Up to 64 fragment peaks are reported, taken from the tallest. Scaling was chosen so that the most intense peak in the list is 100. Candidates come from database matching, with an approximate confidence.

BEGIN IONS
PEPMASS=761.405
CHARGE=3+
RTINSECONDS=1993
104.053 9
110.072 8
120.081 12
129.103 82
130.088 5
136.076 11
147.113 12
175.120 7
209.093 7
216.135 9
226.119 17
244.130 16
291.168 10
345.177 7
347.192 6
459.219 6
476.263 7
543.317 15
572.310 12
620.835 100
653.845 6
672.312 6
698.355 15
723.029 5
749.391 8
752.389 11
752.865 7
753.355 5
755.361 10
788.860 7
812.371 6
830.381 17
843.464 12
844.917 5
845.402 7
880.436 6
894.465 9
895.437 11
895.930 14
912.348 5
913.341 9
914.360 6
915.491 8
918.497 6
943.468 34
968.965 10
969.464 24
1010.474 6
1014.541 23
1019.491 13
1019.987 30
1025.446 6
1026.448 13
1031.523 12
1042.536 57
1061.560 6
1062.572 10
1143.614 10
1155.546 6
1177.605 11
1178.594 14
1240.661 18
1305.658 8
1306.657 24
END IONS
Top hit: WVRDDGTIVPPQDFIPVAEK, very likely, 90%
PTMs: none
Calculated monoisotopic mass: 2281.1743 Da
Share of listed intensity explained: 49%
Bond coverage: 9 of 19
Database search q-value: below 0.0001
Protein's organism: Nitratidesulfovibrio vulgaris
Residues the ladder does not order: W1-D5, G6-T7, P11-Q12, D13-I15, P16-V17, A18-E19
Annotated peaks: 120.081 = immonium F, 129.103 = y1-H2O, 130.088 = y1-NH3, 147.113 = y1, 347.192 = y3, 543.317 = y5, 572.310 = y10(2+), 620.835 = y11(2+), 672.312 = b5, 698.355 = internal PPQDFI, 812.371 = b7-H2O, 830.381 = b7, 918.497 = y8, 943.468 = b8, 1014.541 = a9, 1042.536 = b9, 1143.614 = y10, 1240.661 = y11

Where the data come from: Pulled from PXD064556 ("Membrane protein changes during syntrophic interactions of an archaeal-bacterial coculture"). Species in the dataset: Nitratidesulfovibrio vulgaris str. Hildenborough and Methanococcus maripaludis S2. The sample: material: whole cells; medium: CCMA medium, anaerobic, 37 °C; time: stationary phase. Proteins were digested with trypsin. Recorded with HCD fragmentation (instrument: Orbitrap Exploris 480).